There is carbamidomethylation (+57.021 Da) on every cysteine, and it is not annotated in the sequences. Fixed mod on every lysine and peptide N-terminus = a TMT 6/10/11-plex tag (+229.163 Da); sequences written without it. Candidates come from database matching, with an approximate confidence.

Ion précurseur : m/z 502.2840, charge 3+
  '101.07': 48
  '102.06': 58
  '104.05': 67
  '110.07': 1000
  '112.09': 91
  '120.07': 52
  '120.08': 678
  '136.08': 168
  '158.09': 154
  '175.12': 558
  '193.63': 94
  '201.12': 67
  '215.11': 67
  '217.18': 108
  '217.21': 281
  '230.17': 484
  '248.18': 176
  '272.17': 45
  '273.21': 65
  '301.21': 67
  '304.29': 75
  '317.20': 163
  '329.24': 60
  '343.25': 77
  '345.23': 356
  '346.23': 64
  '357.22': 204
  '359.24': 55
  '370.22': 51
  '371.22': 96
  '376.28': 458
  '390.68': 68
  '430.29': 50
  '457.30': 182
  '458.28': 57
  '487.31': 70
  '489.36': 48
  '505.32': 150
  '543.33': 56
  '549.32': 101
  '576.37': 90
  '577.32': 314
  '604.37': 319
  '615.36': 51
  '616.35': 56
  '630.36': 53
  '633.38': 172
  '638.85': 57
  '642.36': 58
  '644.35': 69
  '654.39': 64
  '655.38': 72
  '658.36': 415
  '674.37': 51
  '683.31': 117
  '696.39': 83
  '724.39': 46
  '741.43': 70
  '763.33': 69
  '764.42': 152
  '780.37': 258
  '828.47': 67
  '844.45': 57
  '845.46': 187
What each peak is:
376.28 y1 +K
505.32 y2 +E
633.38 y3 +Q
764.42 y4 +M
329.24 b1 +V
457.30 b2 +Q
604.37 b3 +F
741.43 b4 +H
371.22 b4++
487.31 y2-H2O
615.36 y3-H2O
616.35 y3-NH3
576.37 a3
101.07 imm(Q)
102.06 imm(E)
104.05 imm(M)
110.07 imm(H)
120.08 imm(F)
230.17 tag ion
Candidates, best first:
* VQFHMQEK - 0.99
Explained intensity: 44% | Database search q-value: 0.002 | Order taken from the database: none

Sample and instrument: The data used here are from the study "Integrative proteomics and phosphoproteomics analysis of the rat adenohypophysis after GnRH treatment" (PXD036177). This sample is of Rattus norvegicus origin. The sample: material: adenohypophysis; multiplexed conditions: negative control and GnRH (gonadorelin) treated. The protein sample was treated with trypsin for digestion. Instrument used: Q Exactive HF. Fragmentation used: HCD.